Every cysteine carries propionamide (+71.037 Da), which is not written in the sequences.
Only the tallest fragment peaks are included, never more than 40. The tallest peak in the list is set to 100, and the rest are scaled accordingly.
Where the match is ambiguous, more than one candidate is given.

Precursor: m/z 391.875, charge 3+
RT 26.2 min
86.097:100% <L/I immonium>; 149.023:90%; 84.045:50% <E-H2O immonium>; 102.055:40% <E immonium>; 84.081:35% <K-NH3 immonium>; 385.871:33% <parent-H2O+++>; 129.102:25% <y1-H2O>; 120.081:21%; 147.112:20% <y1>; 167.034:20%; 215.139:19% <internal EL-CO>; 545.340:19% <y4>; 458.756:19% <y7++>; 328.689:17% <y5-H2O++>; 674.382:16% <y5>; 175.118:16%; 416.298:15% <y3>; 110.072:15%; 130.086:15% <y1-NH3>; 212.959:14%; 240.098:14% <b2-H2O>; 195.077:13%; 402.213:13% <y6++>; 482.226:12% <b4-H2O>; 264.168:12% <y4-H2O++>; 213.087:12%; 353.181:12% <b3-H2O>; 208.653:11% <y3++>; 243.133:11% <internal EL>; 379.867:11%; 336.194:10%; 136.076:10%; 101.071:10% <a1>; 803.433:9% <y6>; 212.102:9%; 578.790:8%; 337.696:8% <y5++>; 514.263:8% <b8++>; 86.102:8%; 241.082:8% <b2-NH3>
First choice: QELEEEIRK - very high, 99%
Explained intensity: 68%; Bond coverage: 6 of 8; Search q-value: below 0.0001; Organism: Bos taurus; Stretches of unproven order: Q1-E2, I7-R8

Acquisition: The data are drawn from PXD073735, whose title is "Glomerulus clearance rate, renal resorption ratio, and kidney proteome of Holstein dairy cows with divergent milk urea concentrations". Sample: Bos taurus. Digestion of the proteins employed trypsin. Spectrometer: Q Exactive HF.